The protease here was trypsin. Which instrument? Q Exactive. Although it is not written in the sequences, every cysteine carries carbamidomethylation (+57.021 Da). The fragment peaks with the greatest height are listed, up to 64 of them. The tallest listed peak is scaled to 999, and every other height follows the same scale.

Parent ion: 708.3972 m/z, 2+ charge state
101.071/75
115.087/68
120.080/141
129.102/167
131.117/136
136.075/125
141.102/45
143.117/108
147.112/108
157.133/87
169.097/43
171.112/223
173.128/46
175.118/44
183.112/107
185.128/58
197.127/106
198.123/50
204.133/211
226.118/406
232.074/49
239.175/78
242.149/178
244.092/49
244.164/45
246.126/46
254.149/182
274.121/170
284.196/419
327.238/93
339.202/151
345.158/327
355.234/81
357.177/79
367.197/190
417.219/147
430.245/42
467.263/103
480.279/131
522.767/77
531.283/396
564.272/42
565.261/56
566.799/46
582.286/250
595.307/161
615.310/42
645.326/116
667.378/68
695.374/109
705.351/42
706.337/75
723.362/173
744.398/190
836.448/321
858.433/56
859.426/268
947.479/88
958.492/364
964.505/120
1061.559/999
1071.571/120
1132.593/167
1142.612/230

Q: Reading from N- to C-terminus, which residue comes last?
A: Lysine, written K.

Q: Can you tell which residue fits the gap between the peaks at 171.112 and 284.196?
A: Between the peaks lies a gap of 113.084, matching leucine or isoleucine (L/I), for which the residue mass is 113.084.

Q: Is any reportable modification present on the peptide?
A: None.

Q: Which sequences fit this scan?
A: LGIAPQIQDLYGK
Match confidence: 0.99

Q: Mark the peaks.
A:
101.071	immonium Q
129.102	y1-H2O
136.075	immonium Y
141.102	internal AP-CO
143.117	a2
147.112	y1
157.133	internal IA-CO
169.097	internal AP
171.112	b2
185.128	internal IA
198.123	internal PQ-CO
204.133	y2
226.118	internal PQ
242.149	internal QI
244.092	internal QD
284.196	b3
327.238	a4
339.202	internal PQI
355.234	b4
357.177	internal IQD
367.197	y3
467.263	internal PQIQ
480.279	y4
522.767	y9-NH3++
531.283	y9++
566.799	y10++
582.286	internal PQIQD
595.307	y5
695.374	internal PQIQDL
705.351	y6-H2O
706.337	y6-NH3
723.362	y6
836.448	y7
947.479	y8-NH3
964.505	y8
1061.559	y9
1132.593	y10